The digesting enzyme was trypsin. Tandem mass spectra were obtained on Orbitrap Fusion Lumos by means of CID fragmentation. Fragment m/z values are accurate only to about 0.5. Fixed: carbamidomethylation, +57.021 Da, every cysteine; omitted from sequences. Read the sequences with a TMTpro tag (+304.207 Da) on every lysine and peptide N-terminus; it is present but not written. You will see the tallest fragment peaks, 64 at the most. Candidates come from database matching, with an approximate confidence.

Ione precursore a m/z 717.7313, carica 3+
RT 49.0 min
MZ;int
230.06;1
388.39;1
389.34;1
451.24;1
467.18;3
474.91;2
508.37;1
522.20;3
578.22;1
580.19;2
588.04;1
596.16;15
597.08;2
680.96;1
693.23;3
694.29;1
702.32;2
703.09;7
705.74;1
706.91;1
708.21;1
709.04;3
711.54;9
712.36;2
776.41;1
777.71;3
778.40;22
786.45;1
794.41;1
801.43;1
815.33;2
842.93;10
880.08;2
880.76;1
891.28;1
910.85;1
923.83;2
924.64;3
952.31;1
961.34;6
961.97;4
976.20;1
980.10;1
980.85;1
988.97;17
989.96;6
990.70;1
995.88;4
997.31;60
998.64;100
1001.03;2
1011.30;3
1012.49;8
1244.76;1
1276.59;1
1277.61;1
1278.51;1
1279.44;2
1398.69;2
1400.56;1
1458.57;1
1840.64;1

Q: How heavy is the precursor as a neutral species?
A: The m/z less the proton mass (1.00728), all multiplied by 3, is 2150.172 Da.

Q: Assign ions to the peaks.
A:
- y3, 467.18
- b3, 580.19
- y4, 596.16
- y4 iso1, 597.08
- b9++, 778.40
- b10++, 842.93
- b11++, 924.64
- b12++, 988.97

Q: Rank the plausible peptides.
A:
1. SSTLTLTKDEYER (prob. 99%)

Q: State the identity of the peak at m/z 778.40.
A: m/z 778.40 is assigned as b9++, that is, the first 9 residues (SSTLTLTKD), charge 2+.